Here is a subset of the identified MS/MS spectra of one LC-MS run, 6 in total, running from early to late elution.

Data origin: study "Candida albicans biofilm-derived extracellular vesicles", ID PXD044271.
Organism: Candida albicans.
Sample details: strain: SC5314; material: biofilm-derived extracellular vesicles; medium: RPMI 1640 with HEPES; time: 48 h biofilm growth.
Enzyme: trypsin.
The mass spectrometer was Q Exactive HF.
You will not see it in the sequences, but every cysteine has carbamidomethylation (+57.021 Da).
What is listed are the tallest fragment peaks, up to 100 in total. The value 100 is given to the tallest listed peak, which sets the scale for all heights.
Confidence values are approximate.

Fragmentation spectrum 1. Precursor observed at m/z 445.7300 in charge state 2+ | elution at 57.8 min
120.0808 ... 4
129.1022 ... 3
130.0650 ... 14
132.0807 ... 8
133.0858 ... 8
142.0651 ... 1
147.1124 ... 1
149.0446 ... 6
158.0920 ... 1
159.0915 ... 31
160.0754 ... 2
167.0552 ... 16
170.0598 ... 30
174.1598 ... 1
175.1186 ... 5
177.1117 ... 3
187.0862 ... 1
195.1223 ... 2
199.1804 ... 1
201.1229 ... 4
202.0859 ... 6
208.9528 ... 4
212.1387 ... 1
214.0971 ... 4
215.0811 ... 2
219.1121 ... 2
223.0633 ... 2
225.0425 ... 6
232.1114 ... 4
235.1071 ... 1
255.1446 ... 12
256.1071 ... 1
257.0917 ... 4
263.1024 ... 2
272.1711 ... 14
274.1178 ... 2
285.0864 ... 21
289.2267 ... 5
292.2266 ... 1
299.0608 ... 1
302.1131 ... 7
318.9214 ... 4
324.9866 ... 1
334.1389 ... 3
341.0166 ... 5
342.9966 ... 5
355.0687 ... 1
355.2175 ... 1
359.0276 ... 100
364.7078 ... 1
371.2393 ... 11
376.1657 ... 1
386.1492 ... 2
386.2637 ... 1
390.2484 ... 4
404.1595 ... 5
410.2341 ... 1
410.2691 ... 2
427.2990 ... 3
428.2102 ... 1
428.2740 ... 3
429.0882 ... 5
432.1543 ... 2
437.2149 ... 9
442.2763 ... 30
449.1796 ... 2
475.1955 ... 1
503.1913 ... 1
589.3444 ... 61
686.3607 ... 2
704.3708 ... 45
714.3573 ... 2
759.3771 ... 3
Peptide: WDFAVPR
Match confidence: 0.99
Lower-ranked matches: none in contention
Precursor error: +0.9 ppm
Share of listed intensity explained: 43%
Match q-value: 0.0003
Labelled peaks:
| m/z | ion |
|---|---|
| 120.0808 | imm. F |
| 158.0920 | y1-NH3 |
| 159.0915 | imm. W |
| 175.1186 | y1 |
| 219.1121 | int FA |
| 235.1071 | int DF-CO |
| 255.1446 | y2-NH3 |
| 263.1024 | int DF |
| 272.1711 | y2 |
| 274.1178 | a2 |
| 302.1131 | b2 |
| 334.1389 | int DFA |
| 371.2393 | y3 |
| 437.2149 | precursor-NH3++ |
| 442.2763 | y4 |
| 449.1796 | b3 |
| 589.3444 | y5 |
| 686.3607 | y6-H2O |
| 704.3708 | y6 |

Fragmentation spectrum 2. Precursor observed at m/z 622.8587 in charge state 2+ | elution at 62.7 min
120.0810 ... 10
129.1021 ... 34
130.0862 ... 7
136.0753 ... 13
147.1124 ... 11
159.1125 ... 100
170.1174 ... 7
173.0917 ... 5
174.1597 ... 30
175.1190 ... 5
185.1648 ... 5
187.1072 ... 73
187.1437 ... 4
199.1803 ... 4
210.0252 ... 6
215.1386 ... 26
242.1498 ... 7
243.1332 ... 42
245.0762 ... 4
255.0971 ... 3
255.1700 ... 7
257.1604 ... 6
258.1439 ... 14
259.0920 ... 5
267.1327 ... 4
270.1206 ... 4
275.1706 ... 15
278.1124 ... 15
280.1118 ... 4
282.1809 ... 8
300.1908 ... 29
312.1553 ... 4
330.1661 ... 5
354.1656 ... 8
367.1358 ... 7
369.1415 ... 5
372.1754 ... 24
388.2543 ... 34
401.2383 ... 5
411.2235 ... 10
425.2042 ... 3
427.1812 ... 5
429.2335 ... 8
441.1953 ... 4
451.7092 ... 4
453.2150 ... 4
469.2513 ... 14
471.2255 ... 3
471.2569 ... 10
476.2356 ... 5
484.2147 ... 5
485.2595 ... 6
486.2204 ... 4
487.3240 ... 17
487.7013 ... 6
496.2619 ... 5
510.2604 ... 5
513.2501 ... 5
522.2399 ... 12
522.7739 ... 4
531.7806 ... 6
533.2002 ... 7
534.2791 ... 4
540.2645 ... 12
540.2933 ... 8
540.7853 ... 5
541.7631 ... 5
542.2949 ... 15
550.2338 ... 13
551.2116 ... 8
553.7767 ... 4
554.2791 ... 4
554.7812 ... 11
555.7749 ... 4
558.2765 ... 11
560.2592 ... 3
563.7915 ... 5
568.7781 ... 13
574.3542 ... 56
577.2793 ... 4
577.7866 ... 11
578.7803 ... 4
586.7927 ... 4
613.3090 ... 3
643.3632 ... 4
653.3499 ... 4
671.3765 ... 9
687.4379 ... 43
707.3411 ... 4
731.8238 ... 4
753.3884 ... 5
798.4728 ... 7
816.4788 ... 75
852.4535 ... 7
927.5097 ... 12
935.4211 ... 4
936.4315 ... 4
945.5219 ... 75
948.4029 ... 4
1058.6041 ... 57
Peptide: SVLEEISVLQK
Match confidence: 0.99
Lower-ranked matches: none in contention
Precursor error: +0.4 ppm
Share of listed intensity explained: 67%
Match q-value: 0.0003
Labelled peaks:
| m/z | ion |
|---|---|
| 129.1021 | y1-H2O |
| 130.0862 | y1-NH3 |
| 147.1124 | y1 |
| 159.1125 | a2 |
| 187.1072 | b2 |
| 215.1386 | int LE-CO |
| 242.1498 | int LQ |
| 243.1332 | int LE |
| 257.1604 | y2-H2O |
| 258.1439 | y2-NH3 |
| 259.0920 | int EE |
| 275.1706 | y2 |
| 282.1809 | b3-H2O |
| 300.1908 | b3 |
| 312.1553 | int EIS-H2O |
| 330.1661 | int EIS |
| 354.1656 | int LEE-H2O |
| 372.1754 | int LEE |
| 388.2543 | y3 |
| 401.2383 | a4 |
| 411.2235 | b4-H2O |
| 429.2335 | b4 |
| 485.2595 | int LEEI |
| 487.3240 | y4 |
| 540.2645 | b5-H2O |
| 558.2765 | b5 |
| 574.3542 | y5 |
| 653.3499 | b6-H2O |
| 687.4379 | y6 |
| 798.4728 | y7-H2O |
| 816.4788 | y7 |
| 927.5097 | y8-H2O |
| 945.5219 | y8 |
| 1058.6041 | y9 |

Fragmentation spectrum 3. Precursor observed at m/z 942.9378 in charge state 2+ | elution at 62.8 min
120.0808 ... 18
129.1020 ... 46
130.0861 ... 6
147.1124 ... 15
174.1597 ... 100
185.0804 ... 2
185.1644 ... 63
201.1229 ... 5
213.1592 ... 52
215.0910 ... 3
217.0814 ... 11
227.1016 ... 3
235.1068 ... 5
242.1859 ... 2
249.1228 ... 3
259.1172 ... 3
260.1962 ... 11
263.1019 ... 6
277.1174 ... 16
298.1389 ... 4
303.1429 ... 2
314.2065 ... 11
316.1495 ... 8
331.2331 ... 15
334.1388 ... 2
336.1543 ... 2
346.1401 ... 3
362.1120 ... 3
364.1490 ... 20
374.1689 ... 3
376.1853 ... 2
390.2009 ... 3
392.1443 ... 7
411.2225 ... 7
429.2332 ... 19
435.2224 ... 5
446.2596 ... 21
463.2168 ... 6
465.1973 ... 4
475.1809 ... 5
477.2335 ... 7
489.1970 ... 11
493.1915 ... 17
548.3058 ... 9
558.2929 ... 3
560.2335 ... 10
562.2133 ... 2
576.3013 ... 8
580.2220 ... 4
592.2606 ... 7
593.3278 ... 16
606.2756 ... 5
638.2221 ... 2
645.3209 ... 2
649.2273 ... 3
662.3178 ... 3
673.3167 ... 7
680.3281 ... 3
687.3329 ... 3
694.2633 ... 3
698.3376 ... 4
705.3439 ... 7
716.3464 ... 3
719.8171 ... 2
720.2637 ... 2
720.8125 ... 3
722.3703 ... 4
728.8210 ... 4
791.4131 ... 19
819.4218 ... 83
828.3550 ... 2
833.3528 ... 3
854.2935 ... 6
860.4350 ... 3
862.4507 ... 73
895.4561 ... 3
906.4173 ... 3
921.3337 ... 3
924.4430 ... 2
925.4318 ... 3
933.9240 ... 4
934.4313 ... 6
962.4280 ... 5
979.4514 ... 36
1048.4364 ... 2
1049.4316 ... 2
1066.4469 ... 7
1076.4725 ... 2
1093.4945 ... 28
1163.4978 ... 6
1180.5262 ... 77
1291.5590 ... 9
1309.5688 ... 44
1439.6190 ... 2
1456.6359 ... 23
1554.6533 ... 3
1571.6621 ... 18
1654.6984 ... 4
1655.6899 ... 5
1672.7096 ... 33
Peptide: IVTDFESNCPEFDAIK
Match confidence: 0.99
Lower-ranked matches: none in contention
Precursor error: -0.0 ppm
Share of listed intensity explained: 75%
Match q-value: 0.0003
Labelled peaks:
| m/z | ion |
|---|---|
| 120.0808 | imm. F |
| 129.1020 | y1-H2O |
| 130.0861 | y1-NH3 |
| 147.1124 | y1 |
| 185.1644 | a2 |
| 201.1229 | int VT |
| 213.1592 | b2 |
| 217.0814 | int TD |
| 227.1016 | int PE |
| 235.1068 | int DF-CO |
| 242.1859 | y2-H2O |
| 249.1228 | int FE-CO |
| 260.1962 | y2 |
| 263.1019 | int DF |
| 277.1174 | int FE |
| 298.1389 | int VTD-H2O |
| 314.2065 | b3 |
| 316.1495 | int VTD |
| 331.2331 | y3 |
| 334.1388 | int FDA |
| 346.1401 | int TDF-H2O |
| 362.1120 | int SNC |
| 364.1490 | int TDF |
| 374.1689 | int PEF |
| 392.1443 | int DFE |
| 411.2225 | b4-H2O |
| 429.2332 | b4 |
| 446.2596 | y4 |
| 463.2168 | int VTDF |
| 489.1970 | int PEFD |
| 493.1915 | int TDFE |
| 548.3058 | a5 |
| 558.2929 | b5-H2O |
| 560.2335 | int PEFDA |
| 576.3013 | b5 |
| 593.3278 | y5 |
| 673.3167 | int PEFDAI |
| 687.3329 | b6-H2O |
| 705.3439 | b6 |
| 719.8171 | y12-H2O++ |
| 722.3703 | y6 |
| 728.8210 | y12++ |
| 819.4218 | y7 |
| 906.4173 | b8 |
| 933.9240 | precursor-H2O++ |
| 934.4313 | precursor-H2O++ isotope |
| 962.4280 | y8-NH3 |
| 979.4514 | y8 |
| 1048.4364 | b9-H2O |
| 1049.4316 | b9-H2O isotope |
| 1066.4469 | b9 |
| 1076.4725 | y9-NH3 |
| 1093.4945 | y9 |
| 1163.4978 | b10 |
| 1180.5262 | y10 |
| 1291.5590 | y11-H2O |
| 1309.5688 | y11 |
| 1439.6190 | b12 |
| 1456.6359 | y12 |
| 1571.6621 | y13 |
| 1654.6984 | y14-H2O |
| 1655.6899 | y14-NH3 |
| 1672.7096 | y14 |

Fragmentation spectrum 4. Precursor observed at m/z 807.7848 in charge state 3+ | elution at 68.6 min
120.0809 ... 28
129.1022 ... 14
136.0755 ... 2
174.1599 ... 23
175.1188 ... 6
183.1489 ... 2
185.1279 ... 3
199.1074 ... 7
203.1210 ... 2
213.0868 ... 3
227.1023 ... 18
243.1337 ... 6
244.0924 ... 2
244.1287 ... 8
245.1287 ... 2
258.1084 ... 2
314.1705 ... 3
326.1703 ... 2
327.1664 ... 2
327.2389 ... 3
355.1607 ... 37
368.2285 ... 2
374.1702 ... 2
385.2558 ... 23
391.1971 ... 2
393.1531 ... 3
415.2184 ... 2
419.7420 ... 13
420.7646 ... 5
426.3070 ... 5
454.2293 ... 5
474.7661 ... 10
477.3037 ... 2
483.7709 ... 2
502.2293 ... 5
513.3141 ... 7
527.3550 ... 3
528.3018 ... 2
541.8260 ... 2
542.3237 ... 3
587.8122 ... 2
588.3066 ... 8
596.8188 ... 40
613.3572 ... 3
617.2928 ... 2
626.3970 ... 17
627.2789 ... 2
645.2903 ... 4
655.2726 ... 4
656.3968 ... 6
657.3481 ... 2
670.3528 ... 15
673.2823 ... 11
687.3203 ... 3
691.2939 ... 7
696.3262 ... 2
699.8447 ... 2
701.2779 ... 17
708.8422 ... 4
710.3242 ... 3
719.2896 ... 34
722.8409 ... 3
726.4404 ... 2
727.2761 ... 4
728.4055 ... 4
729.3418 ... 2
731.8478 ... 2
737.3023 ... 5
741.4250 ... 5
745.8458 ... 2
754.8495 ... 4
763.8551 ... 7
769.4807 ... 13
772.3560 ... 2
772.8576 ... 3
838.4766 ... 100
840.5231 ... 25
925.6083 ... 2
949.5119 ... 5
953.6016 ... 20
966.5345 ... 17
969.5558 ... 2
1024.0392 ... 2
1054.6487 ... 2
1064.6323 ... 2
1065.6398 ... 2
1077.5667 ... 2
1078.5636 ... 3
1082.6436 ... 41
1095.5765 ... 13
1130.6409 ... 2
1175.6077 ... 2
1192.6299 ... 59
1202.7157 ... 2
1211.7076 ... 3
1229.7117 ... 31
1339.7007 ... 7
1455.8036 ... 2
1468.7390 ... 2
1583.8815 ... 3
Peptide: KVVVTELALEFPEQPDLQPIR
Match confidence: 0.99
Lower-ranked matches: none in contention
Precursor error: +0.4 ppm
Share of listed intensity explained: 76%
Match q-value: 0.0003
Labelled peaks:
| m/z | ion |
|---|---|
| 120.0809 | imm. F |
| 175.1188 | y1 |
| 185.1279 | int LA |
| 199.1074 | int PE-CO |
| 213.0868 | int PD |
| 227.1023 | int PE |
| 243.1337 | int EL |
| 245.1287 | int FP |
| 258.1084 | int EQ |
| 314.1705 | int ELA |
| 326.1703 | int PDL |
| 327.2389 | b3 |
| 355.1607 | int PEQ |
| 368.2285 | y3-NH3 |
| 374.1702 | int EFP |
| 385.2558 | y3 |
| 415.2184 | int TELA |
| 419.7420 | y7++ |
| 420.7646 | b8++ |
| 426.3070 | b4 |
| 454.2293 | int QPDL |
| 474.7661 | y8-H2O++ |
| 477.3037 | b9++ |
| 483.7709 | y8++ |
| 502.2293 | int FPEQ |
| 513.3141 | y4 |
| 527.3550 | b5 |
| 541.8260 | b10++ |
| 542.3237 | b10++ isotope |
| 587.8122 | y10-H2O++ |
| 588.3066 | y10-NH3++ |
| 596.8188 | y10++ |
| 626.3970 | y5 |
| 656.3968 | b6 |
| 670.3528 | y11++ |
| 728.4055 | b13++ |
| 741.4250 | y6 |
| 769.4807 | b7 |
| 838.4766 | y7 |
| 840.5231 | b8 |
| 925.6083 | a9 |
| 949.5119 | y8-NH3 |
| 953.6016 | b9 |
| 966.5345 | y8 |
| 1054.6487 | a10 |
| 1064.6323 | b10-H2O |
| 1065.6398 | b10-H2O isotope |
| 1077.5667 | y9-H2O |
| 1082.6436 | b10 |
| 1095.5765 | y9 |
| 1175.6077 | y10-NH3 |
| 1192.6299 | y10 |
| 1211.7076 | b11-H2O |
| 1229.7117 | b11 |
| 1339.7007 | y11 |
| 1455.8036 | b13 |
| 1468.7390 | y12 |

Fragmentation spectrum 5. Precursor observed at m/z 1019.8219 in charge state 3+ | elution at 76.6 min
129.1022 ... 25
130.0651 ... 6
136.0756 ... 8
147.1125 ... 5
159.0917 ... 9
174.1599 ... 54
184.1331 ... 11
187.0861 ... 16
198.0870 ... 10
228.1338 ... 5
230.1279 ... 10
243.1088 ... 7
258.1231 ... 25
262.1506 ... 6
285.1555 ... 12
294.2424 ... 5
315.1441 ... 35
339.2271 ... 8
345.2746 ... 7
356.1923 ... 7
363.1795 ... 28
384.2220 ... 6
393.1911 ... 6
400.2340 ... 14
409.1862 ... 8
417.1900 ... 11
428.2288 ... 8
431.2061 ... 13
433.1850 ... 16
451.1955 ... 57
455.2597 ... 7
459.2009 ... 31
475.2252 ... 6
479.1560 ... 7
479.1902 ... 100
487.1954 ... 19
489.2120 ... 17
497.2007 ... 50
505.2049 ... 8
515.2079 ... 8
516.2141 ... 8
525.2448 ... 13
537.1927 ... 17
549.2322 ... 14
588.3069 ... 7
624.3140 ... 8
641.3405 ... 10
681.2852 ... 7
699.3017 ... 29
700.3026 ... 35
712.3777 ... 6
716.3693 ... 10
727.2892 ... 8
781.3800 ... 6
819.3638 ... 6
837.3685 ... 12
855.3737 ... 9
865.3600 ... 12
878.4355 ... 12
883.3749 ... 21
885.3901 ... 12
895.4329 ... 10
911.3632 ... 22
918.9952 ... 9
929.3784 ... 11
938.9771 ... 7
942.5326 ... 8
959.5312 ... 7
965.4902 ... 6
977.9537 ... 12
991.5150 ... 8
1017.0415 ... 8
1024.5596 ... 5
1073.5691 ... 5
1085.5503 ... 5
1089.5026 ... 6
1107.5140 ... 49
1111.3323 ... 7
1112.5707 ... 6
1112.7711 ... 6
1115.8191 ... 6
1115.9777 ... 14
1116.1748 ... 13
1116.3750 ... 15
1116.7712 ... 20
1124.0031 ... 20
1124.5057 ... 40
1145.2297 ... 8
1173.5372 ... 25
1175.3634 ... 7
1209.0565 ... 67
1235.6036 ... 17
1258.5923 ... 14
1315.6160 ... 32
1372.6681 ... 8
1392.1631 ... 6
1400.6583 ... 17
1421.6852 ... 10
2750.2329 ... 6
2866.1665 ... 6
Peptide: AWGINVAVYEAFDEAWKPDTSGTSSVEK
Match confidence: 0.90
Lower-ranked matches: none in contention
Precursor error: +1.2 ppm
Share of listed intensity explained: 35%
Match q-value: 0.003
Labelled peaks:
| m/z | ion |
|---|---|
| 129.1022 | y1-H2O |
| 136.0756 | imm. Y |
| 147.1125 | y1 |
| 159.0917 | imm. W |
| 230.1279 | a2 |
| 258.1231 | b2 |
| 285.1555 | int GIN |
| 315.1441 | b3 |
| 384.2220 | int GINV |
| 400.2340 | a4 |
| 428.2288 | b4 |
| 525.2448 | b5-NH3 |
| 624.3140 | b6-NH3 |
| 641.3405 | b6 |
| 712.3777 | b7 |
| 895.4329 | y9 |
| 977.9537 | y18++ |
| 1089.5026 | y11-H2O |
| 1107.5140 | y11 |
| 1124.0031 | y20++ |
| 1124.5057 | y20++ isotope |
| 1173.5372 | y21++ |
| 1209.0565 | y22++ |
| 1235.6036 | y12 |
| 1258.5923 | y23++ |
| 1315.6160 | y24++ |
| 1392.1631 | y26-NH3++ |
| 1400.6583 | y26++ |
| 1421.6852 | y13 |

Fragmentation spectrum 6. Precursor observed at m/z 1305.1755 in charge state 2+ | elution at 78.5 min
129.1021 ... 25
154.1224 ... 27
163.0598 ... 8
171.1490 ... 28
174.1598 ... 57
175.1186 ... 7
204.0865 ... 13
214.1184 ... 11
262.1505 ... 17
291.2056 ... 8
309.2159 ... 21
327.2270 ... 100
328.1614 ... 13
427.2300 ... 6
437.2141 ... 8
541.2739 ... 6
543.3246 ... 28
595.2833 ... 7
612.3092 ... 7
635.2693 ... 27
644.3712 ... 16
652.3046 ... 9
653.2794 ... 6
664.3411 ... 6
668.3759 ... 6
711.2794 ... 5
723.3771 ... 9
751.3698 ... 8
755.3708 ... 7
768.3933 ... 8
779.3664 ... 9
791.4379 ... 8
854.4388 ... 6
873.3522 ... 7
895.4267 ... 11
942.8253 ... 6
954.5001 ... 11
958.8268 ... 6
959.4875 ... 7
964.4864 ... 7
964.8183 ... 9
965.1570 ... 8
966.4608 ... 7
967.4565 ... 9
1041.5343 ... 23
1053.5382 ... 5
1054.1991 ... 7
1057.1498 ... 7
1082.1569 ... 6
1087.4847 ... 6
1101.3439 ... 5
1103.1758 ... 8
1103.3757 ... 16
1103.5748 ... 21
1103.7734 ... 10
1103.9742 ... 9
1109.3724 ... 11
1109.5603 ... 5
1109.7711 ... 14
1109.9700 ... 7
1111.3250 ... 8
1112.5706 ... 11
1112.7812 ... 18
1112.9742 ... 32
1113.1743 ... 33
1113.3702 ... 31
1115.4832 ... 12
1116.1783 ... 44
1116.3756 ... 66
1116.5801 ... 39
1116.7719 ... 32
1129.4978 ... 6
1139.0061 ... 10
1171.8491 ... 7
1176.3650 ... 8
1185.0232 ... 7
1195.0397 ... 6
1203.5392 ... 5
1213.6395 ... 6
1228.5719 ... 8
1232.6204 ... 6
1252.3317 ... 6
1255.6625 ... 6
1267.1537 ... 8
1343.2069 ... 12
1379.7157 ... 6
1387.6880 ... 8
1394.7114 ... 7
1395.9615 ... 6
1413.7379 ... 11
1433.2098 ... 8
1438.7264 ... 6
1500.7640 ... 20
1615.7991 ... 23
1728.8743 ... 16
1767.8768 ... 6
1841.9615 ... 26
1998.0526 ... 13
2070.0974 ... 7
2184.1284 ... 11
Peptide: NVNVNAGVLLDSGTTISYFTPSIAR
Match confidence: 0.90
Lower-ranked matches: none in contention
Precursor error: -5.1 ppm
Share of listed intensity explained: 21%
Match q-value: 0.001
Labelled peaks:
| m/z | ion |
|---|---|
| 175.1186 | y1 |
| 214.1184 | b2 |
| 328.1614 | b3 |
| 427.2300 | b4 |
| 541.2739 | b5 |
| 543.3246 | y5 |
| 595.2833 | b6-NH3 |
| 612.3092 | b6 |
| 644.3712 | y6 |
| 652.3046 | b7-NH3 |
| 751.3698 | b8-NH3 |
| 768.3933 | b8 |
| 791.4379 | y7 |
| 954.5001 | y8 |
| 1041.5343 | y9 |
| 1255.6625 | y11 |
| 1413.7379 | y13 |
| 1438.7264 | b15-NH3 |
| 1500.7640 | y14 |
| 1615.7991 | y15 |
| 1728.8743 | y16 |
| 1841.9615 | y17 |
| 1998.0526 | y19 |